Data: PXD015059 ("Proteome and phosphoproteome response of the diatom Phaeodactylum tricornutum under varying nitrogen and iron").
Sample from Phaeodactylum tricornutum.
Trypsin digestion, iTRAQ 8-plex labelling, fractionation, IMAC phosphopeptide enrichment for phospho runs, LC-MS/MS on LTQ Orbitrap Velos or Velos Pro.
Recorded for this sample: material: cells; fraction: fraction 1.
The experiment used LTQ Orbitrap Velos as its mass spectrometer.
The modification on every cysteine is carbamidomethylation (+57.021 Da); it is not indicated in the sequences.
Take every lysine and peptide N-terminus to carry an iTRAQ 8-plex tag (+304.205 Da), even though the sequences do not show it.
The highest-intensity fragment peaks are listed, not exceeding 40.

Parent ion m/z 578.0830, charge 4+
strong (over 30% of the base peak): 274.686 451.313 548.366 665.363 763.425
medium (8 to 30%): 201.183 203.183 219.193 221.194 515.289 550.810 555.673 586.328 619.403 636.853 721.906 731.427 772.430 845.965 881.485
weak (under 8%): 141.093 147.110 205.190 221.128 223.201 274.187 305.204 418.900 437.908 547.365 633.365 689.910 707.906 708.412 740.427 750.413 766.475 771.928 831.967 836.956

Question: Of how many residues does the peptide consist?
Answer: A total of 13 residues.

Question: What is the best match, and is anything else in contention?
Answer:
  M(ox)TDKATGITFAPK | very strong, 99%

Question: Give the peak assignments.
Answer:
451.31  y1
548.37  y2
274.69  y2 2+
619.40  y3
766.48  y4
550.81  b4 2+
586.33  b5 2+
636.85  b6 2+
665.36  b7 2+
721.91  b8 2+
772.43  b9 2+
845.97  b10 2+
881.49  b11 2+
763.43  b9-H2O 2+
836.96  b10-H2O 2+

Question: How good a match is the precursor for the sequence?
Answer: -8.6 ppm, based on a calculated m/z of 578.0880.

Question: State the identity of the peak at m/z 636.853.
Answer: At m/z 636.853: b6 2+, corresponding to the first 6 residues (MTDKAT), charge 2+.

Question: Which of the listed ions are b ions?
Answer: b4, b5, b6, b7, b8, b9, b10 and b11.

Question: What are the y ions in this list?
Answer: y1, y2, y3 and y4.